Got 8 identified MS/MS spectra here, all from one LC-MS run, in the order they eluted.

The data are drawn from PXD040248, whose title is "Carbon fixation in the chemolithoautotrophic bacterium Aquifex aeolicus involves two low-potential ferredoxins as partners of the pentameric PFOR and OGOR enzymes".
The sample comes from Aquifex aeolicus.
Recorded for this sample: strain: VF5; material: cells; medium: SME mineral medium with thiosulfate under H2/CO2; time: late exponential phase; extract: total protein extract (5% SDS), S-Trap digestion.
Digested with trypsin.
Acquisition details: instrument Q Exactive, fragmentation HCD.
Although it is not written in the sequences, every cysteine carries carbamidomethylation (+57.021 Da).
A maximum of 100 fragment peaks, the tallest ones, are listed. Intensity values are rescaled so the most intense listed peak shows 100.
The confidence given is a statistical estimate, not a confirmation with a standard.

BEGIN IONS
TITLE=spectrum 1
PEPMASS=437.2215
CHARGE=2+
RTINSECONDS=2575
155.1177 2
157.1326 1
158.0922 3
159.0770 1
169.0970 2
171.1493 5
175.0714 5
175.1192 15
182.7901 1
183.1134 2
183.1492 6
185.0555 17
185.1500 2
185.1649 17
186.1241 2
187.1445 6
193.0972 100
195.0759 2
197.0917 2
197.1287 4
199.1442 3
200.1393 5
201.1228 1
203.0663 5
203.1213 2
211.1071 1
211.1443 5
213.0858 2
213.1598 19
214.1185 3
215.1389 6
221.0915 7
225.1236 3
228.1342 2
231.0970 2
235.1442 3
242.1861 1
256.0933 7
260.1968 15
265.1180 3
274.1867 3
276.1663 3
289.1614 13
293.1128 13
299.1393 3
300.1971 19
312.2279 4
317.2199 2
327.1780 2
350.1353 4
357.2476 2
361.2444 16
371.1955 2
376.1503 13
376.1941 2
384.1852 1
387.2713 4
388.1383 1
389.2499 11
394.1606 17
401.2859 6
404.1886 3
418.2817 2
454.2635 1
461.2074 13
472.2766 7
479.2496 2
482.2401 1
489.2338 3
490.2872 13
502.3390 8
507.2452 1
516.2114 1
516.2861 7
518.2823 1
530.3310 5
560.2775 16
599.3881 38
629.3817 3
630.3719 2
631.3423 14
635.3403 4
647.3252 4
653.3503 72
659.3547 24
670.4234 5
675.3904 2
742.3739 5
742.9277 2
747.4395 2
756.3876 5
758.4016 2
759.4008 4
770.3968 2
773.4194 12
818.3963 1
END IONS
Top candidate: GYYETIK (85%)
Mass error: +0.5 ppm
Protein match: NADP-dependent oxidoreductase domain-containing protein (aq_323, O66660)
Fragment ions: 193.10 -> a2; 221.09 -> b2; 242.19 -> y2-H2O; 260.20 -> y2; 327.18 -> y5²⁺; 361.24 -> y3; 376.15 -> internal-YET-H2O; 394.16 -> internal-YET; 472.28 -> y4-H2O; 490.29 -> y4; 507.25 -> internal-YETI; 635.34 -> y5-H2O; 653.35 -> y5

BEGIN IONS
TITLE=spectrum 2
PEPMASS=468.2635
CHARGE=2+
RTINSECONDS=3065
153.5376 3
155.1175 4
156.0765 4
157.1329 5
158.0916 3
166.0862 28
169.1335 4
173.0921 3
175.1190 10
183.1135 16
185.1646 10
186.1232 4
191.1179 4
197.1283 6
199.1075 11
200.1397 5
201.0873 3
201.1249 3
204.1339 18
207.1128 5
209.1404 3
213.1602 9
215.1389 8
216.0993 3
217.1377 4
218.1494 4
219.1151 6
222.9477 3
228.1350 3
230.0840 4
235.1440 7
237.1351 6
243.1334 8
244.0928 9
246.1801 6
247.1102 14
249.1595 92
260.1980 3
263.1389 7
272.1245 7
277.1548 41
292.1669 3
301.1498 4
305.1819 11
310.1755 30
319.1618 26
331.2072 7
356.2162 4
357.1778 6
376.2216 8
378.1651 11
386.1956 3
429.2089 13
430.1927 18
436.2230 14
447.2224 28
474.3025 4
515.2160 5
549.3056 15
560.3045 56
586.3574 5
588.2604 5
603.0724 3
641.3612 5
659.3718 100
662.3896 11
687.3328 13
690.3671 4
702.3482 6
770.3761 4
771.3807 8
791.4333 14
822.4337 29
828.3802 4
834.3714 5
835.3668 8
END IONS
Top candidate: LYVIQDGK (99%)
Mass error: +0.1 ppm
Protein match: Ribonuclease PH (rph, O67069)
Fragment ions: 185.16 -> internal-VI-CO; 186.12 -> y2-H2O; 204.13 -> y2; 213.16 -> internal-VI; 216.10 -> internal-QD-CO; 235.14 -> internal-YV-CO; 244.09 -> internal-QD; 249.16 -> a2; 263.14 -> internal-YV; 277.15 -> b2; 301.15 -> y3-H2O; 319.16 -> y3; 357.18 -> internal-IQD; 376.22 -> b3; 429.21 -> y4-H2O; 430.19 -> y4-NH3; 447.22 -> y4; 560.30 -> y5; 641.36 -> y6-H2O; 659.37 -> y6; 822.43 -> y7

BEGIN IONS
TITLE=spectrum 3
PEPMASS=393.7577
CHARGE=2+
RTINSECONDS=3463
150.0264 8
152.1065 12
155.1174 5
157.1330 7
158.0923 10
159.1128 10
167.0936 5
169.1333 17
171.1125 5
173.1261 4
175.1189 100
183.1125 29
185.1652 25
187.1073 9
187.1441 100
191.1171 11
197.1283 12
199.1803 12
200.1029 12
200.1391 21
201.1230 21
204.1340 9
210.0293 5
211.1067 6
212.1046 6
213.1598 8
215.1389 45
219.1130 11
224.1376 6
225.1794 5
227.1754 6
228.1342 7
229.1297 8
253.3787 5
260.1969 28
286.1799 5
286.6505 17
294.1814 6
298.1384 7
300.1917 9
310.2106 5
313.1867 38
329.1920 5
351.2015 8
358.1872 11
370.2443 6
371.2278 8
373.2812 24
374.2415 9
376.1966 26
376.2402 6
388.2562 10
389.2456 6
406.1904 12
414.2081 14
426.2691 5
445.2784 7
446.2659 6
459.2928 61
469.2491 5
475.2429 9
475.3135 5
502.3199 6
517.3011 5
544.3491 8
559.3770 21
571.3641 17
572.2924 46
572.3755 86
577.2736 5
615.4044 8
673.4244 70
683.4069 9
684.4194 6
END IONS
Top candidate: LTIAQIK (99%)
Mass error: -0.3 ppm
Protein match: Exopolyphosphatase (ppx, O67040)
Fragment ions: 187.14 -> a2; 197.13 -> b2-H2O; 215.14 -> b2; 260.20 -> y2; 310.21 -> b3-H2O; 313.19 -> internal-IAQ; 370.24 -> y3-H2O; 371.23 -> y3-NH3; 388.26 -> y3; 426.27 -> internal-IAQI; 459.29 -> y4; 572.38 -> y5; 673.42 -> y6

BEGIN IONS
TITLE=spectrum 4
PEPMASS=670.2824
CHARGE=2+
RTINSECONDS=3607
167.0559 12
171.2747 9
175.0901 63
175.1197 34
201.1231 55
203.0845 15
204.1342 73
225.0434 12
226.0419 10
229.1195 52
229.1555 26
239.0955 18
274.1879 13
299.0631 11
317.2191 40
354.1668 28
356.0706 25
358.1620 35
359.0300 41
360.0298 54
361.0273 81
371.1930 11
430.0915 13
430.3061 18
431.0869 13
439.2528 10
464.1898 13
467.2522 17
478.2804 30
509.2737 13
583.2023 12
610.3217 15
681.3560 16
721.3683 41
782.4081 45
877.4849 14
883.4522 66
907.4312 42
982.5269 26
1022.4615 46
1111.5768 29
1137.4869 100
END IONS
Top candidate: AMDDGENEGFVR (99%)
Mass error: -0.6 ppm
Protein match: Dihydrolipoyl dehydrogenase (lpdA, O66945)
Fragment ions: 175.09 -> a2; 175.12 -> y1; 203.08 -> b2; 274.19 -> y2; 478.28 -> y4; 721.37 -> y6; 907.43 -> y8; 1022.46 -> y9; 1137.49 -> y10
Probably co-isolated: VEEVTTATTGGFK (2+, m/z 670.34): 229.12 -> b2; 358.16 -> b3; 509.27 -> y5; 610.32 -> y6; 681.36 -> y7; 782.41 -> y8; 883.45 -> y9; 982.53 -> y10

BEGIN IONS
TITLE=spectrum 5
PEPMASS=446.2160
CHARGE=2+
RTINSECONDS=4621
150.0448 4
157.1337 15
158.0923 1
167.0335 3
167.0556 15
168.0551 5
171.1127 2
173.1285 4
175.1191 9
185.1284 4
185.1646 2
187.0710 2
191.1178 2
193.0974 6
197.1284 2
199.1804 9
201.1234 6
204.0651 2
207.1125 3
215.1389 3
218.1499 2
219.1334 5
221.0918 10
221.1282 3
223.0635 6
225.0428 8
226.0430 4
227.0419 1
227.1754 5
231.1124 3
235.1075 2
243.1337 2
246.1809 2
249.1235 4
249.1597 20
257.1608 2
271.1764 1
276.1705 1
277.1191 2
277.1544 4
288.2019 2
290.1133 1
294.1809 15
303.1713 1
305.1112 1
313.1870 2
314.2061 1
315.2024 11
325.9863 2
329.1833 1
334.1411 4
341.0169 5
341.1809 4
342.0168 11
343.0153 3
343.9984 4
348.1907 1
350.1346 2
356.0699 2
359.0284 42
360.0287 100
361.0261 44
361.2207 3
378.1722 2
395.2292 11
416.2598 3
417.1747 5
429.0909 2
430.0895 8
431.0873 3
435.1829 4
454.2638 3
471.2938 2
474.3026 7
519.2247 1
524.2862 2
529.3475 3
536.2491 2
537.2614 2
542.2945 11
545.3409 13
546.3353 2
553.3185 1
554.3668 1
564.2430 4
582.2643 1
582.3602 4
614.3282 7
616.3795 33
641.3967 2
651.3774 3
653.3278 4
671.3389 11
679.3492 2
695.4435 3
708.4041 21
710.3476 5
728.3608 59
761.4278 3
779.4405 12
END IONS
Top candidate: YGEFTFK (99%)
Mass error: +0.0 ppm
Protein match: Large ribosomal subunit protein uL16 (rplP, O66438)
Fragment ions: 193.10 -> a2; 221.09 -> b2; 276.17 -> y2-H2O; 277.15 -> y2-NH3; 294.18 -> y2; 350.13 -> b3; 395.23 -> y3; 524.29 -> y4-H2O; 542.29 -> y4; 653.33 -> y5-H2O; 671.34 -> y5; 710.35 -> y6-H2O; 728.36 -> y6

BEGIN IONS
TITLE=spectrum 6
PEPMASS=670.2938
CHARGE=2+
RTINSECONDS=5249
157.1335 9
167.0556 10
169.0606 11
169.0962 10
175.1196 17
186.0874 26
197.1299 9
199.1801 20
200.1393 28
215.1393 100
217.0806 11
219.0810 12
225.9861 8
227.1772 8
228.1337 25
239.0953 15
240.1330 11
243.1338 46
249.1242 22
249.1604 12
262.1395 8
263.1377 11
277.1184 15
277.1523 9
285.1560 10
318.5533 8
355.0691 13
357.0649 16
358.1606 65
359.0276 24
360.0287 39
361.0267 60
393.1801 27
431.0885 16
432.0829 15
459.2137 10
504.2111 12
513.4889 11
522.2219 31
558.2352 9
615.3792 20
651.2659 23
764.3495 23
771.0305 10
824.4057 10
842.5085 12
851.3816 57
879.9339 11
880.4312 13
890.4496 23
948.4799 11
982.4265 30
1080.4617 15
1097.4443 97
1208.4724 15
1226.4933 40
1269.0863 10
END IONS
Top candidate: LEDMSLEEMDK (99%)
Mass error: +3.5 ppm
Protein match: Nucleoside triphosphate pyrophosphohydrolase (aq_342, O66673)
Fragment ions: 215.14 -> a2; 219.08 -> internal-MS; 243.13 -> b2; 262.14 -> y2; 358.16 -> b3; 393.18 -> y3; 504.21 -> y4-H2O; 522.22 -> y4; 651.27 -> y5; 764.35 -> y6; 851.38 -> y7; 982.43 -> y8; 1097.44 -> y9; 1208.47 -> y10-H2O; 1226.49 -> y10

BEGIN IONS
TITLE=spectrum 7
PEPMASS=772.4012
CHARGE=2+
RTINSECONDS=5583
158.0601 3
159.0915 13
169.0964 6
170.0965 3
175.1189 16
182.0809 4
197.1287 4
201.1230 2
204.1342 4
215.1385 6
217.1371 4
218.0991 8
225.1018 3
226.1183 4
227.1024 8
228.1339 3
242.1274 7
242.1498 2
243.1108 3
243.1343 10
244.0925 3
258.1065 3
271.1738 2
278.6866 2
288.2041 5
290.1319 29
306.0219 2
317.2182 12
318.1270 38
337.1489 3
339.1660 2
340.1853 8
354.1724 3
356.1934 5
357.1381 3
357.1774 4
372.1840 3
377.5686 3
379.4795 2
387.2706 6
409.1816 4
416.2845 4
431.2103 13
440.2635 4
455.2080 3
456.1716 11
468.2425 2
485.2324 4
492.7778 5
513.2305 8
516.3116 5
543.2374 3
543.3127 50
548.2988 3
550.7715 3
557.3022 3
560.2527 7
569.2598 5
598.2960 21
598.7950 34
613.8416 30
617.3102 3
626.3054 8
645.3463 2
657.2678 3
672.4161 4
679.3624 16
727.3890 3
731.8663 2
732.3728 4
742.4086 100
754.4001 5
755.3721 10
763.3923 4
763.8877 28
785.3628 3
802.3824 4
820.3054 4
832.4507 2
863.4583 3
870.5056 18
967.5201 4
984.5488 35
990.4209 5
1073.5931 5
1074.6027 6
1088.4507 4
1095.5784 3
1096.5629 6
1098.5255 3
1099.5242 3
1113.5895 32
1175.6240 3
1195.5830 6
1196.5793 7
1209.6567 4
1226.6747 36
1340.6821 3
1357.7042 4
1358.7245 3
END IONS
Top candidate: WMLENKPEEVIR (99%)
Mass error: +0.9 ppm
Protein match: Large ribosomal subunit protein uL13 (rplM, O67722)
Fragment ions: 159.09 -> immonium W; 175.12 -> y1; 215.14 -> internal-LE-CO; 227.10 -> internal-PE; 243.13 -> internal-LE; 244.09 -> internal-EN; 271.17 -> y2-NH3; 288.20 -> y2; 290.13 -> a2; 318.13 -> b2; 339.17 -> internal-LEN-H2O; 357.18 -> internal-LEN; 387.27 -> y3; 431.21 -> b3; 492.78 -> y8²⁺; 516.31 -> y4; 548.30 -> y9-H2O²⁺; 557.30 -> y9²⁺; 560.25 -> b4; 613.84 -> y10²⁺; 657.27 -> b5-NH3; 679.36 -> y11²⁺; 742.41 -> y6; 763.39 -> prec-H2O²⁺; 763.89 -> prec-NH3²⁺; 785.36 -> b6-NH3; 802.38 -> b6; 870.51 -> y7; 967.52 -> y8-NH3; 984.55 -> y8; 1095.58 -> y9-H2O; 1096.56 -> y9-NH3; 1113.59 -> y9; 1209.66 -> y10-NH3; 1226.67 -> y10; 1340.68 -> y11-NH3; 1357.70 -> y11

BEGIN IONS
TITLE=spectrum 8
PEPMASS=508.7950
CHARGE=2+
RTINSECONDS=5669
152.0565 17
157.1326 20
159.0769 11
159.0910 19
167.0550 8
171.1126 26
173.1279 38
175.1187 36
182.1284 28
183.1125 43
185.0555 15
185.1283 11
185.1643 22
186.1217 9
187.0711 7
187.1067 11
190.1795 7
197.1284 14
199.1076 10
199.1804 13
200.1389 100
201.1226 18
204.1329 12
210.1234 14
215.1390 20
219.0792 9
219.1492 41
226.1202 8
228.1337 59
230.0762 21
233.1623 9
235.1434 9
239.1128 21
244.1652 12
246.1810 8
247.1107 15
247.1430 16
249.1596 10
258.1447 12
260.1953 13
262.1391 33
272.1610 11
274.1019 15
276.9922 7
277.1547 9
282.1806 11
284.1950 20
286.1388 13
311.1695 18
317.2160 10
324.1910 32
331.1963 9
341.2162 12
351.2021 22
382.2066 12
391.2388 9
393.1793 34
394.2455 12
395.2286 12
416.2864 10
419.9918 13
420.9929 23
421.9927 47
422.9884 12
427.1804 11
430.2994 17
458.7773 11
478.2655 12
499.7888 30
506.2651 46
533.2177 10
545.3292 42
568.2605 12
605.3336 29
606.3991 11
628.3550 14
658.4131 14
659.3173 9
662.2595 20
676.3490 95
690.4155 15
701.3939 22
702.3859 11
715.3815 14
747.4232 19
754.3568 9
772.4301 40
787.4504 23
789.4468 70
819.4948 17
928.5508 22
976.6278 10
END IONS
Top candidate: QVLAVLMDK (99%)
Mass error: +1.8 ppm
Protein match: TldD protein (tldD, O67819)
Fragment ions: 200.14 -> a2; 210.12 -> b2-H2O; 228.13 -> b2; 262.14 -> y2; 284.20 -> internal-VLA; 324.19 -> b3-NH3; 341.22 -> b3; 393.18 -> y3; 394.25 -> b4-H2O; 395.23 -> y7²⁺; 499.79 -> prec-H2O²⁺; 506.27 -> y4; 605.33 -> y5; 606.40 -> b6-H2O; 772.43 -> y7-NH3; 789.45 -> y7